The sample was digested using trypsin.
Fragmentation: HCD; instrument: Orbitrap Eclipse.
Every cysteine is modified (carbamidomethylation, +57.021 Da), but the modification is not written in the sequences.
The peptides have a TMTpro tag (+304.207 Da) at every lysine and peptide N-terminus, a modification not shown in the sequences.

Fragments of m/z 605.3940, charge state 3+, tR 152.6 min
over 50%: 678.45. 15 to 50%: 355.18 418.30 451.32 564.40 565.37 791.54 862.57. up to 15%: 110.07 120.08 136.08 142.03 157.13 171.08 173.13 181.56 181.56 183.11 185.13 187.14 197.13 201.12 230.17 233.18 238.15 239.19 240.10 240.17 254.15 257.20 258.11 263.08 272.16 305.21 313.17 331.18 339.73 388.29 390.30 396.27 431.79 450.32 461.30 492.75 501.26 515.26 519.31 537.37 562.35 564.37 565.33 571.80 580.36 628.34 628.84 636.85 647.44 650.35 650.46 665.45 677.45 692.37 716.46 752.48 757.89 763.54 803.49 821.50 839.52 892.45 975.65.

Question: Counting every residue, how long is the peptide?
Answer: Residue count: 11.

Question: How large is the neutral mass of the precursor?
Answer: A neutral mass of 1813.160 Da follows from (m/z − 1.00728) × 3.

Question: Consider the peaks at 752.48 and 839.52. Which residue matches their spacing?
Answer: Measured gap 87.04 versus residue mass 87.03: a match to serine (S).

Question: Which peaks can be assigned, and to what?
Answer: 451.32 (y1); 564.40 (y2); 665.45 (y3); 752.48 (y4); 839.52 (y5); 418.30 (b1); 565.37 (b2); 678.45 (b3); 791.54 (b4); 862.57 (b5); 975.65 (b6); 647.44 (y3-H2O); 821.50 (y5-H2O); 390.30 (a1); 537.37 (a2); 650.46 (a3); 763.54 (a4); 157.13 (int IA-CO); 173.13 (int IS-CO); 183.11 (int IS-H2O); 185.13 (int IA); 201.12 (int IS); 254.15 (int AIS-H2O); 272.16 (int AIS); 120.08 (imm(F)); 305.21 (whole tag)

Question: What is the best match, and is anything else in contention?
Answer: LFLIAISSTLK (prob. 0.99)